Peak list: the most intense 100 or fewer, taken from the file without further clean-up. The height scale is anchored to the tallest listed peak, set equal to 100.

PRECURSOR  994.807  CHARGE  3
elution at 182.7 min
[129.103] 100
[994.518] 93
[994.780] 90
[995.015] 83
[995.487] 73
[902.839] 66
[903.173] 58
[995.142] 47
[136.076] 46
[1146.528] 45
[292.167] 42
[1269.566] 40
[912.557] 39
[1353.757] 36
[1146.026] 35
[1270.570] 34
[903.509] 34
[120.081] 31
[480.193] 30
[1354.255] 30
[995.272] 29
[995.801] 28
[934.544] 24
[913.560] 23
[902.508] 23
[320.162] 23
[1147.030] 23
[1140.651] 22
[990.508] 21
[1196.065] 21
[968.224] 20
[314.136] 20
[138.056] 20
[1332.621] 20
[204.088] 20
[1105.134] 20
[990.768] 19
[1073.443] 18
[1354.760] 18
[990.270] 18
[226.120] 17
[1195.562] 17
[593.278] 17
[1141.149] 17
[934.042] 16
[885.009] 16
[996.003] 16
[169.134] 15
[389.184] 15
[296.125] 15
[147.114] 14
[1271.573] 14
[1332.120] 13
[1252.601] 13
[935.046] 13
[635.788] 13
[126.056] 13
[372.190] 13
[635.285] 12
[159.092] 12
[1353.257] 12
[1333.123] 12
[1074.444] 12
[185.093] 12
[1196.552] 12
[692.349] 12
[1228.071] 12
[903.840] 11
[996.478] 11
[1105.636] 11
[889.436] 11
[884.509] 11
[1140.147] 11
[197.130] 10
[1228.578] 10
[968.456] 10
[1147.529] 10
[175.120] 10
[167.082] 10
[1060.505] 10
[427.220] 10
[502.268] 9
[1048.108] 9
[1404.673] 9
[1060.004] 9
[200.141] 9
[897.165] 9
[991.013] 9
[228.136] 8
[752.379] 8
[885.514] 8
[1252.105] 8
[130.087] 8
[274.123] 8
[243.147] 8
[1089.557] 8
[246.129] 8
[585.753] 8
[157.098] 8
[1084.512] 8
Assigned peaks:
- y1, 147.114
- y6, 752.379
- y7, 889.436
- y9, 1089.557
- y11, 1404.673
- y19^2, 1060.004
- y21^2, 1146.026
- y22^2, 1195.562
- y23^2, 1252.105
- y24^2, 1332.120
- b1, 157.098
- b2, 320.162
- b3, 480.193
- b4, 593.278
- b5, 692.349
- y1-NH3, 130.087
- a1, 129.103
- a2, 292.167
- F immonium, 120.081
- Y immonium, 136.076
- W immonium, 159.092
- y19^2 isotope, 1060.505
- y21^2 isotope, 1146.528
- y21^2 2nd isotope, 1147.030
- y21^2 3rd isotope, 1147.529
- y22^2 isotope, 1196.065
- y23^2 isotope, 1252.601
- y24^2 isotope, 1332.621
- y24^2 2nd isotope, 1333.123
Rank 1: [Carbamidomethyl]-VYC[Carbamidomethyl]LVGDGEAAEGSIWESLHFASHYK
Estimated confidence: moderate
Also possible: -
Observed mass: 2981.399 Da

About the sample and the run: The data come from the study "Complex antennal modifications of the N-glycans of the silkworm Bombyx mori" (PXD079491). Sample source (organism): Bombyx mori. Conditions of this sample: extract: HILIC glycopeptide enrichment, trypsin in-solution digest. Protein cleavage by trypsin. Acquisition details: instrument Q Exactive HF, fragmentation HCD.